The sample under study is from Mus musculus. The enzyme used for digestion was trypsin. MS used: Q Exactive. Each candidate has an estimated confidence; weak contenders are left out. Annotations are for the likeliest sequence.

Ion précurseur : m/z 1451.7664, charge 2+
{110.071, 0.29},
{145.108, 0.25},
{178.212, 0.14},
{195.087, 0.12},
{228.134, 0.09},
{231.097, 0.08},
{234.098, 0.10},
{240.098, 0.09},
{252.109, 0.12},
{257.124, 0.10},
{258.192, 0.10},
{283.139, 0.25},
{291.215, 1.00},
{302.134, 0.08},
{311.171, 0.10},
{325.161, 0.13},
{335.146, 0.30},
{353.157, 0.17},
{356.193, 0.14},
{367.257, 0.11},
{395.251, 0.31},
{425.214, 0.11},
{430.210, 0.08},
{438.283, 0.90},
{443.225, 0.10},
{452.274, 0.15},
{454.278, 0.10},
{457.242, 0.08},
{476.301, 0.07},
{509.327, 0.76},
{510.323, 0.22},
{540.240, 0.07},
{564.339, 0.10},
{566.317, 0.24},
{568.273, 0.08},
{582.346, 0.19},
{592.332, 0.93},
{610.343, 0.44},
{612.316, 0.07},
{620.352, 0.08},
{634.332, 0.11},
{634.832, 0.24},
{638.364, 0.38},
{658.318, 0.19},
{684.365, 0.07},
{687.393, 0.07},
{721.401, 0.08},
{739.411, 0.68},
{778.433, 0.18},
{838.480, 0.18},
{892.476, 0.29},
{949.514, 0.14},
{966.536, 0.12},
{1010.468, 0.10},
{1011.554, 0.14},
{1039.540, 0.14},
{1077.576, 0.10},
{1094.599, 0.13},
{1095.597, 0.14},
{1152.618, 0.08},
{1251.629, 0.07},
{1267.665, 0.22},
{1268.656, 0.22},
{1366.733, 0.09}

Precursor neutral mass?
Multiplying (m/z − 1.00728) by 2 gives a neutral mass of 2901.518 Da.

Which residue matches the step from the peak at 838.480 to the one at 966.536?
The observed gap, 128.056, agrees with the residue mass of glutamine (Q), 128.059.

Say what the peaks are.
291.22 -> y1, 438.28 -> y2, 509.33 -> y3, 638.36 -> y4, 739.41 -> y5, 838.48 -> y6, 966.54 -> y7, 1094.60 -> y8, 258.19 -> b1, 395.25 -> b2, 452.27 -> b3, 610.34 -> b5, 778.43 -> b7, 892.48 -> b8, 1039.54 -> b9, 1152.62 -> b10, 1267.67 -> b11, 1366.73 -> b12, 620.35 -> y4-18, 721.40 -> y5-18, 949.51 -> y7-17, 1077.58 -> y8-17, 592.33 -> b5-18, 367.26 -> a2, 582.35 -> a5, 1011.55 -> a9, 195.09 -> internal HG, 228.13 -> internal VQ, 231.10 -> internal TE, 252.11 -> internal HGG, 257.12 -> internal QQ, 283.14 -> internal PAN, 302.13 -> internal TEA, 353.16 -> internal HGGT, 356.19 -> internal VQQ, 430.21 -> internal PANF, 457.24 -> internal TVQQ, 658.32 -> internal PANFLD, 110.07 -> immonium H, 145.11 -> tag ion, 1095.60 -> y8 13C

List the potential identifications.
[iTRAQ4plex]-LHGGTPANFLDVGGGATVQQVTEAFK[iTRAQ4plex] (very strong)

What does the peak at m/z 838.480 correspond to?
The ion y6 accounts for m/z 838.480: the last 6 residues (VTEAFK), charge 1+.

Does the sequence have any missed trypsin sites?
It has none.

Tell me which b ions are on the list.
b1, b2, b3, b5, b7, b8, b9, b10, b11 and b12.

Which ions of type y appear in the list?
y1, y2, y3, y4, y5, y6, y7 and y8.